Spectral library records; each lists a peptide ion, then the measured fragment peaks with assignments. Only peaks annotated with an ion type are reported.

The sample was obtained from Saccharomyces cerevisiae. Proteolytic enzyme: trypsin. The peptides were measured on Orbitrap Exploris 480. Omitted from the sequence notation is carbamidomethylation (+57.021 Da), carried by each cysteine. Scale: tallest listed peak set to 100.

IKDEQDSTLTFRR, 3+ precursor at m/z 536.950
112.0868	2	Imm-R-NH3
175.1196	6	y1
242.1854	3	b2
290.1722	2	y4^2
440.7542	26	y7^2
461.2621	3	y3-NH3
498.2654	2	y8^2
499.2550	26	y12^3
553.2902	2	y9-H2O^2
553.7871	3	y9-NH3^2
562.2975	17	y9^2
617.8123	6	y10-H2O^2
626.8182	39	y10^2
684.3312	100	y11^2
739.3735	3	y12-H2O^2
739.8642	5	y12-NH3^2
748.3768	33	y12^2
ID confidence: 99%